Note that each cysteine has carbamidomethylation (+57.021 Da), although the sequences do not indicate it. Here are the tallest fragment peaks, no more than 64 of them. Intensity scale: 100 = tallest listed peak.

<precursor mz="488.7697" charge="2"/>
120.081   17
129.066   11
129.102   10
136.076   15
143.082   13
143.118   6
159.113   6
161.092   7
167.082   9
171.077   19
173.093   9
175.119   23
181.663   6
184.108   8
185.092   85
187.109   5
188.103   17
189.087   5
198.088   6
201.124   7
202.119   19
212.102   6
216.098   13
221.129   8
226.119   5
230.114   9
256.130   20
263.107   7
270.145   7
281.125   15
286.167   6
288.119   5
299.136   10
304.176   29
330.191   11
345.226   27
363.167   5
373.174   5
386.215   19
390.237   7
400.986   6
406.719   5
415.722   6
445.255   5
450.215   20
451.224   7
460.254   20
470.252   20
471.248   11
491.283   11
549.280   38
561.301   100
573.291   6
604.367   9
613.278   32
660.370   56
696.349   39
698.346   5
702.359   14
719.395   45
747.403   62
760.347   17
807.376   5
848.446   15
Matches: {"SGIDLTKDK": "85%"}
Modified residues: none | Precursor mass error: +1.2 ppm | Explained intensity: 11% | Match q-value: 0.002 | Source protein: Chaperone protein DnaK (dnaK, P9WMJ9) | Species: Mycobacterium tuberculosis | Order not fixed by the main ion series: G2-I3, K7-D8
Ion assignments: y1-H2O at 129.10 | b4 at 373.17 | y3 at 390.24 | b8-H2O++ at 406.72 | b8++ at 415.72 | y8++ at 445.26 | y4 at 491.28 | y5 at 604.37 | y6-NH3 at 702.36 | y6 at 719.40

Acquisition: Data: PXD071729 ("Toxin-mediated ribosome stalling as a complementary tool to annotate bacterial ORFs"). Sample: Mycobacterium tuberculosis H37Rv. Protease for the digest: trypsin. Tandem mass spectra were obtained on Orbitrap Eclipse.